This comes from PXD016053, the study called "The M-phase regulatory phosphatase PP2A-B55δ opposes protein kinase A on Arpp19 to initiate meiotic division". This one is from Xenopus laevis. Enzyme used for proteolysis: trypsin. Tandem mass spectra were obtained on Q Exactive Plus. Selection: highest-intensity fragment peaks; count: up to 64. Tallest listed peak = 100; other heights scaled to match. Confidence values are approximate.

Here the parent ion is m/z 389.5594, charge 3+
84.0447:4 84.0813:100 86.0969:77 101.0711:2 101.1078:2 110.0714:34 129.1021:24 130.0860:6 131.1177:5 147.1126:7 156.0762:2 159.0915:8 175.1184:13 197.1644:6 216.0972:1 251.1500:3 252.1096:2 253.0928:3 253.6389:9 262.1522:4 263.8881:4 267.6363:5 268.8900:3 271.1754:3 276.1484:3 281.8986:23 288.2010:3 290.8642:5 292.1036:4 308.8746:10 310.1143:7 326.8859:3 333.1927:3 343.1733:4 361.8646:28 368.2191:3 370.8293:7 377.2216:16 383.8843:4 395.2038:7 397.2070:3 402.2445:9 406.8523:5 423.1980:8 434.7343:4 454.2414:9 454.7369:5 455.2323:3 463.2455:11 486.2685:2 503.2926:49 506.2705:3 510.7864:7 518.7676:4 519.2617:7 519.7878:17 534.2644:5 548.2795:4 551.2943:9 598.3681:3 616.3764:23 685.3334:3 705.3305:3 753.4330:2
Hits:
  KLGDHLTNLR [near certain, 99%]
Elemental formula: C50H87N17O15
Theoretical neutral mass: 1165.6568 Da
Error: -0.3 ppm
Cleavages seen: 9 of 9
Precursor neutral mass: 1165.656 Da
Order not fixed by the main ion series: none
Explained peaks:
84.0447 4 unknown
84.0813 100 imm K-NH3
86.0969 77 imm L/I
101.0711 2 unknown
101.1078 2 a1
110.0714 34 imm H
129.1021 24 unknown
130.0860 6 unknown
131.1177 5 unknown
147.1126 7 unknown
156.0762 2 unknown
159.0915 8 unknown
175.1184 13 y1
197.1644 6 unknown
216.0972 1 internal TN
251.1500 3 internal HL
252.1096 2 unknown
253.0928 3 internal DH
253.6389 9 unknown
262.1522 4 unknown
263.8881 4 unknown
267.6363 5 b5-NH3++
268.8900 3 unknown
271.1754 3 y2-NH3
276.1484 3 b5++
281.8986 23 unknown
288.2010 3 y2
290.8642 5 unknown
292.1036 4 unknown
308.8746 10 unknown
310.1143 7 internal GDH
326.8859 3 unknown
333.1927 3 unknown
343.1733 4 unknown
361.8646 28 unknown
368.2191 3 y6-H2O++
370.8293 7 unknown
377.2216 16 y6++
383.8843 4 p-NH3+++
395.2038 7 unknown
397.2070 3 b4-NH3
402.2445 9 y3
406.8523 5 unknown
423.1980 8 internal LGDH
434.7343 4 y7++
454.2414 9 y8-H2O++
454.7369 5 y8-NH3++
455.2323 3 unknown
463.2455 11 y8++
486.2685 2 y4-NH3
503.2926 49 y4
506.2705 3 unknown
510.7864 7 y9-H2O++
518.7676 4 unknown
519.2617 7 unknown
519.7878 17 y9++
534.2644 5 b5-NH3
548.2795 4 unknown
551.2943 9 b5
598.3681 3 y5-H2O
616.3764 23 y5
685.3334 3 unknown
705.3305 3 unknown
753.4330 2 y6